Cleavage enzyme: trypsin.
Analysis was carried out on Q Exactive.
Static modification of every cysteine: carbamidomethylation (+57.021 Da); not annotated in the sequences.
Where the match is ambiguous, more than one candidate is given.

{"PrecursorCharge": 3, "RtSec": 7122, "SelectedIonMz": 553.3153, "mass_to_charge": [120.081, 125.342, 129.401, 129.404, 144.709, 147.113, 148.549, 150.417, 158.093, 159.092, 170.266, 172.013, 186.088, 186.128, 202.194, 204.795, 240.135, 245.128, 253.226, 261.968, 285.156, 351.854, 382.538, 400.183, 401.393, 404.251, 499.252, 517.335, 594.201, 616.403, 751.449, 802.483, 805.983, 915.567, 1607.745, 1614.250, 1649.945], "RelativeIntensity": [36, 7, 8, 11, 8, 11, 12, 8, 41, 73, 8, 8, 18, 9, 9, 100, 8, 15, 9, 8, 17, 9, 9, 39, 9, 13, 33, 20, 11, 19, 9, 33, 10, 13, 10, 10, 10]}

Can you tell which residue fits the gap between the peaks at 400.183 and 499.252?
The interval measures 99.069 and matches valine (V), residue mass 99.068.

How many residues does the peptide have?
Its length is 15 residues.

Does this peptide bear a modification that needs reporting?
Nope.

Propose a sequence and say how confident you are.
NAVDVPFLWVISGLK (very strong)

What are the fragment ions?
147.11 y1; 404.25 y4; 517.34 y5; 616.40 y6; 802.48 y7; 915.57 y8; 186.09 b2; 285.16 b3; 400.18 b4; 499.25 b5; 158.09 a2; 245.13 PF internal; 120.08 imm. F; 159.09 imm. W

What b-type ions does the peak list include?
b2, b3, b4 and b5.